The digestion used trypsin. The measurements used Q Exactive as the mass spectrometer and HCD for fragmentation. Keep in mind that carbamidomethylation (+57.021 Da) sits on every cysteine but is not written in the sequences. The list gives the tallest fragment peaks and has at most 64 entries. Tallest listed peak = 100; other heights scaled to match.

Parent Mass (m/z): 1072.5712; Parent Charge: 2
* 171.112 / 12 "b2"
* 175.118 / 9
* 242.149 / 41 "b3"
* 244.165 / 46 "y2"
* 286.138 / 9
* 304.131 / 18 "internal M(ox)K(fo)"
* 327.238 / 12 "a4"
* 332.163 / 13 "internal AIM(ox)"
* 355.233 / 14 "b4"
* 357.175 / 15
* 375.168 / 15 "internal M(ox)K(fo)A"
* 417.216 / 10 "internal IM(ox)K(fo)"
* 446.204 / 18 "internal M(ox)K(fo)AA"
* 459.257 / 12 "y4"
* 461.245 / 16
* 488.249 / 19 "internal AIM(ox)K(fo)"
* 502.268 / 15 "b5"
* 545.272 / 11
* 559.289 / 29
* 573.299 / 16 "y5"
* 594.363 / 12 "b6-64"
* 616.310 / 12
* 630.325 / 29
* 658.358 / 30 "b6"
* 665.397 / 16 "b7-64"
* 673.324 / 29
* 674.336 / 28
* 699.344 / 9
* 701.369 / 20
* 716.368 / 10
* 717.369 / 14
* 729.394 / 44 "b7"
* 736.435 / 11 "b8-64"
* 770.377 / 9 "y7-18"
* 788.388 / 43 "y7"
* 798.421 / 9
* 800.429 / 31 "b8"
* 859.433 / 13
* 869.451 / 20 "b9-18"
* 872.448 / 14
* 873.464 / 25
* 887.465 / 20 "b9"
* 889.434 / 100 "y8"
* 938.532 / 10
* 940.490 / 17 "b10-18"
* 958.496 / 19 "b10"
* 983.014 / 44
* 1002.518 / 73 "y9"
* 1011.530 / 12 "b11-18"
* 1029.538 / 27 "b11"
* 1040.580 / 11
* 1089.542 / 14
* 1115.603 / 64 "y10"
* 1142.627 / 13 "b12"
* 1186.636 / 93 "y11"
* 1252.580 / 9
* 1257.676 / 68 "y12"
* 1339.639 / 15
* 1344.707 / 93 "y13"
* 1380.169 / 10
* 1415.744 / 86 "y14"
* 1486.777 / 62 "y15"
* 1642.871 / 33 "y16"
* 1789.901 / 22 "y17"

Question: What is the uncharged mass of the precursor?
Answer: 2143.128 Da, found by subtracting 1.00728 from the m/z and multiplying the difference by 2.

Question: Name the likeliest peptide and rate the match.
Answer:
- AVAIM(ox)K(fo)AASAALITNTNSQPK (good)

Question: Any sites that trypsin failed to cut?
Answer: No missed cleavages.